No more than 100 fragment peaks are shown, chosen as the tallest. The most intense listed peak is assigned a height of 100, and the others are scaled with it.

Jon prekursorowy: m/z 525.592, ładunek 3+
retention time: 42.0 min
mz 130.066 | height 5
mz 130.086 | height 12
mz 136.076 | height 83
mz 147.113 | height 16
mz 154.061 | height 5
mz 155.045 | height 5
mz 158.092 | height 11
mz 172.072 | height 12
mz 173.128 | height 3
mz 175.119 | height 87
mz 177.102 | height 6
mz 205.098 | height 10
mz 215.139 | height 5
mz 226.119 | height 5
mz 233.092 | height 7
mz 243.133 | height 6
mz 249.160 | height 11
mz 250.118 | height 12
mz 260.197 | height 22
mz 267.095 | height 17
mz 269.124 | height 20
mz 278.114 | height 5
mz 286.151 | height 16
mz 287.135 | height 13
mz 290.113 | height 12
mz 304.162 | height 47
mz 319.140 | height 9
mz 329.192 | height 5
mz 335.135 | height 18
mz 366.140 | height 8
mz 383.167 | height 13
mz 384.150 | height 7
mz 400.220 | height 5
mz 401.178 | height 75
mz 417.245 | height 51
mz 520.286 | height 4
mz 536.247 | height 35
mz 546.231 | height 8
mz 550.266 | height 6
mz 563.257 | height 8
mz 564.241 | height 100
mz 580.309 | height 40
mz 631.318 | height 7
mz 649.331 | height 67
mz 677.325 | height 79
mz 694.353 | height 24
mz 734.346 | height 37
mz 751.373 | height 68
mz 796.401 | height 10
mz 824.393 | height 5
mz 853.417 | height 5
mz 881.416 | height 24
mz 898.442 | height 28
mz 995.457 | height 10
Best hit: ERDYIFGNYIER 99%
Monoisotopic mass: 1573.7525 Da
Cleavages seen: 10 of 11
Protein match: Inter-alpha-trypsin inhibitor heavy chain H3 (ITIH3, F7AE68)
Residues: 538-549
Taxon: Equus caballus
Measured neutral mass: 1573.754 Da
Stretches of unproven order: E1-R2
Peak annotations:
y1: 175.119
y2: 304.162
y3: 417.245
y4: 580.309
y5: 694.353
y6: 751.373
y7: 898.442
b2: 286.151
b3: 401.178
b4: 564.241
b5: 677.325
b6: 824.393
b7: 881.416
b8: 995.457
y1-NH3: 158.092
y2-NH3: 287.135
y3-NH3: 400.220
y6-NH3: 734.346
b2-NH3: 269.124
b3-H2O: 383.167
b3-NH3: 384.150
b4-H2O: 546.231
a4: 536.247
a5: 649.331
a6: 796.401
a7: 853.417
int. GN: 172.072
int. FG-CO: 177.102
int. FG: 205.098
int. IE-CO: 215.139
int. IE: 243.133
int. NY-CO: 250.118
int. NY: 278.114
int. FGN: 319.140
int. GNY: 335.135
imm(Y): 136.076

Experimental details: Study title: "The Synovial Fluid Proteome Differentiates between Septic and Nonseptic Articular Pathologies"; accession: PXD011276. The sample was prepared from Equus caballus. Synovial fluid treated with hyaluronidase, low-abundance proteins enriched with ProteoMiner beads, on-bead trypsin digestion with RapiGest; nano-LC C18 2 h gradient, Q Exactive HF positive DDA top12 HCD; Progenesis QI label-free quantification. The digest was prepared with trypsin.